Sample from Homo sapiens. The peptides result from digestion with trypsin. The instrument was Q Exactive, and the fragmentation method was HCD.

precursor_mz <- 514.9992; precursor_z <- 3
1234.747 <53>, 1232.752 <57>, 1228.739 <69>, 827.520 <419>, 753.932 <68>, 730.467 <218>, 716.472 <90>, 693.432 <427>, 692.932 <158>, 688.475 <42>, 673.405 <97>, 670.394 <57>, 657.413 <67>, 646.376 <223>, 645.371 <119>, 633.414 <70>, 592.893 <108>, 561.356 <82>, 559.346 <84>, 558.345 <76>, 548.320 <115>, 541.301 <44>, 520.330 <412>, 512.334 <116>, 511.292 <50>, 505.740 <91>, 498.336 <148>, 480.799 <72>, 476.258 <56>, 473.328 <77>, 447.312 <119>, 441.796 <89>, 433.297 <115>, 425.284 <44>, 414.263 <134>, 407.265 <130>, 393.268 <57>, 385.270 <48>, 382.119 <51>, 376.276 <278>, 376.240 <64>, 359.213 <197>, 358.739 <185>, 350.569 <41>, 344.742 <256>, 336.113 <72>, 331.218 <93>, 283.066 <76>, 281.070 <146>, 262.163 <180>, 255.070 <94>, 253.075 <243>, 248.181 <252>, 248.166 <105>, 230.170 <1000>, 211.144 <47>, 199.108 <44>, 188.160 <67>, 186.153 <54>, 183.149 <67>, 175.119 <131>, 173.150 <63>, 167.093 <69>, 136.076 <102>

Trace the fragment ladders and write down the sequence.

With m/z 514.9992 and charge 3+, the precursor has a neutral mass of 1541.976 Da.

Series: y; read from: C-terminus; start: water plus a proton (19.018):
y1 376.276: +357.258 = K(+229.16)
y2 433.297: +57.021 = G
y3 520.330: +87.033 = S
y4 633.414: +113.084 = L/I
y5 730.467: +97.053 = P
y6 827.520: +97.053 = P
From the last y ion up to MH+: 715.46 = tentatively E + K(+229.16), after taking off the terminal +229.16, order unknown

Starting from a proton (1.007), the b series reads from the N-terminus:
b1 359.213: +358.206 = E with the terminal +229.16
b2 716.472: +357.259 = K(+229.16)

Peptide matched to the spectrum: [TMT6plex]-EK[TMT6plex]PPISGK[TMT6plex], computed mass 1541.975 Da. The mass differences alone cannot distinguish L from I.

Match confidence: secure
Ions assigned: 230.170 (cleaved tag), 331.218 (a1), 358.739 (b2++), 359.213 (b1), 376.276 (y1), 407.265 (b3++), 414.263 (y6++), 433.297 (y2), 512.334 (b5++), 520.330 (y3), 592.893 (y7++), 633.414 (y4), 688.475 (a2), 716.472 (b2), 730.467 (y5), 827.520 (y6)